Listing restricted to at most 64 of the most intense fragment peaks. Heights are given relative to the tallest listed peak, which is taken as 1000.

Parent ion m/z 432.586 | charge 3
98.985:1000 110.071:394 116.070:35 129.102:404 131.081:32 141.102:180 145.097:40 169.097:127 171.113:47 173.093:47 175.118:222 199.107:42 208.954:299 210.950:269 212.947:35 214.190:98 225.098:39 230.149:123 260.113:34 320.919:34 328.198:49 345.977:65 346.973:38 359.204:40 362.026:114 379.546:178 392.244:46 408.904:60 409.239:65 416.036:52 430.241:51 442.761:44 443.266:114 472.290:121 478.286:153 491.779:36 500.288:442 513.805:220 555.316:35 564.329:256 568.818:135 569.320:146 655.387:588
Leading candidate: APTAATKPKAPSR
Match probability: 99%
Runners-up: none in contention
Theoretical neutral mass: 1294.7357 Da; Matched intensity: 33%; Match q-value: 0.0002; Protein match: Large ribosomal subunit protein eL6 (DPMN_010615, A0A9D4RZ92); Observed mass: 1294.736 Da; Order not shown by the fragments: P8-K9, P11-S12
Matched peaks:
* 141.10 = a2
* 169.10 = b2
* 175.12 = y1
* 328.20 = y6²⁺
* 359.20 = y3
* 392.24 = y7²⁺
* 408.90 = y12³⁺
* 409.24 = y12³⁺ 13C
* 430.24 = y4
* 442.76 = y8²⁺
* 478.29 = y9²⁺
* 513.81 = y10²⁺
* 555.32 = y11-H2O²⁺
* 564.33 = y11²⁺
* 655.39 = y6

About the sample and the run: Organism of origin: Dreissena polymorpha. Digested with trypsin. Acquisition was done on Q Exactive HF.